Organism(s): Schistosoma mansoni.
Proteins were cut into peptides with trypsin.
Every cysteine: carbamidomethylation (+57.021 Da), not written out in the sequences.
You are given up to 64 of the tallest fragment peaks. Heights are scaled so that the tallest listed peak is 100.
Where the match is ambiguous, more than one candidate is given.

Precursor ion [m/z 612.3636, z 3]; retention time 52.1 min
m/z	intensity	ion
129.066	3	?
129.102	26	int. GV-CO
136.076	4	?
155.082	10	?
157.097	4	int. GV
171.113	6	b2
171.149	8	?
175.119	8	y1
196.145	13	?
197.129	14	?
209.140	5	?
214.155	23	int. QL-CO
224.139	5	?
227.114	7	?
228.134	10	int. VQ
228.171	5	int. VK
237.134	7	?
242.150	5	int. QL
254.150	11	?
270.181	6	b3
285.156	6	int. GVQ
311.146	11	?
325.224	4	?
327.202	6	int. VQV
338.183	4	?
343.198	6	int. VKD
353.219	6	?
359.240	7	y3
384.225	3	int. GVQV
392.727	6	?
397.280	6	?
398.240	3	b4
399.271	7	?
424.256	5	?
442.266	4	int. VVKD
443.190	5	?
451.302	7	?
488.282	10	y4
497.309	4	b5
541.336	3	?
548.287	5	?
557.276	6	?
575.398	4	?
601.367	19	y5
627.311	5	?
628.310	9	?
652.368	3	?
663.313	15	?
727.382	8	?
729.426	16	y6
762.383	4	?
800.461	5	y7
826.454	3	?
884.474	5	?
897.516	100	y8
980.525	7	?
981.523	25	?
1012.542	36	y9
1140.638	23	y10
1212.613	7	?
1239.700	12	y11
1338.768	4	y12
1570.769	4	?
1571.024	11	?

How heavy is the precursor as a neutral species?
1834.069 Da. Working: subtract the proton mass 1.00728 from the m/z, then multiply by 3.

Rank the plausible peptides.
LGVQVVVKDPAQLEAIR [firm, 99%]

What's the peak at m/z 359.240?
m/z 359.240 represents y3, namely the last 3 residues (AIR), charge 1+.

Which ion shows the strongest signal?
Ion: y8. m/z: 897.516. Corresponds to the last 8 residues (PAQLEAIR), charge 1+.